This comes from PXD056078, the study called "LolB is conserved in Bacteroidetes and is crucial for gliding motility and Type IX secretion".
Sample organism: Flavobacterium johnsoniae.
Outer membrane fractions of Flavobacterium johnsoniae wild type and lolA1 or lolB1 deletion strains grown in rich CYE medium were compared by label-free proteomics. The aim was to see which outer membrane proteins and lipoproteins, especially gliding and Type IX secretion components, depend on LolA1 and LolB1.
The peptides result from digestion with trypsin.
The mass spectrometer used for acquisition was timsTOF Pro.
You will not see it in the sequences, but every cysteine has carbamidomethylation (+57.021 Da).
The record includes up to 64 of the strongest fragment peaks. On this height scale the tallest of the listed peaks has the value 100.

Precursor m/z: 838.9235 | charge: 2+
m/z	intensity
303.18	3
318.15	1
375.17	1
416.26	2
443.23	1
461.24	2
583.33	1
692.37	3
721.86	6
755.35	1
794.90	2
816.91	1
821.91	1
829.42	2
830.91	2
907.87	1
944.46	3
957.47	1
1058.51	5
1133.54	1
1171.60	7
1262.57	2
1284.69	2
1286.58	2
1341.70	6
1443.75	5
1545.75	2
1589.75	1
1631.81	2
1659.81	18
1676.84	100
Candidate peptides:
#1 FSTGLLNDHFELAGR (0.99)
Modifications: none; Theoretical neutral mass: 1675.8318 Da; Mass error: +0.4 ppm; Bond coverage: 10 of 14; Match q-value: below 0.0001; Observed mass: 1675.832 Da
Marked peaks:
303.18	3	y3
318.15	1	b3-H2O
375.17	1	b4-H2O
416.26	2	y4
443.23	1	unknown
461.24	2	int(FELA)
583.33	1	unknown
692.37	3	y6
721.86	6	y13++
755.35	1	unknown
794.90	2	unknown
816.91	1	unknown
821.91	1	unknown
829.42	2	y7
830.91	2	unknown
907.87	1	unknown
944.46	3	y8
957.47	1	unknown
1058.51	5	y9
1133.54	1	unknown
1171.60	7	y10
1262.57	2	unknown
1284.69	2	y11
1286.58	2	unknown
1341.70	6	y12
1443.75	5	unknown
1545.75	2	unknown
1589.75	1	unknown
1631.81	2	unknown
1659.81	18	unknown
1676.84	100	p